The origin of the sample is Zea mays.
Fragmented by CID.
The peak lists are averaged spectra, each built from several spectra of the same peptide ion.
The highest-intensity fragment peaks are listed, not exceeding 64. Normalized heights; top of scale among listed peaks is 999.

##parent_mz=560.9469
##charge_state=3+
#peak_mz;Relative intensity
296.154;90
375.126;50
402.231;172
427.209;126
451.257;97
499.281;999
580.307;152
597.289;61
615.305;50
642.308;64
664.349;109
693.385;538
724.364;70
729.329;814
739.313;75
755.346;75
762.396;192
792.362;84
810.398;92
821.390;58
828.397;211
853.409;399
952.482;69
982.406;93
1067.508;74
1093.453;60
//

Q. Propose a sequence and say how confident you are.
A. VTLHEIC[Carbamidomethyl]VDDPPTGK
ID confidence: firm
Next best: none

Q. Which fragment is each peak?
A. 296.154 (int. PPT) | 375.126 (int. C[Carbamidomethyl]VD) | 402.231 (y4) | 427.209 (b7 2+) | 451.257 (b4) | 499.281 (y5) | 580.307 (b5) | 597.289 (y6-NH3) | 693.385 (b6) | 729.329 (y7) | 810.398 (y8-H2O) | 828.397 (y8) | 853.409 (b7) | 952.482 (b8) | 1067.508 (b9)

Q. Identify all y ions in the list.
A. y4, y5, y7 and y8.

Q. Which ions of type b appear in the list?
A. b4, b5, b6, b7, b8 and b9.

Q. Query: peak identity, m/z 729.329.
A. The identity of the m/z 729.329 peak is y7: the last 7 residues (DDPPTGK), charge 1+.

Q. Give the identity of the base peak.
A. The ion y5 gives the peak at m/z 499.281; it corresponds to the last 5 residues (PPTGK), charge 1+.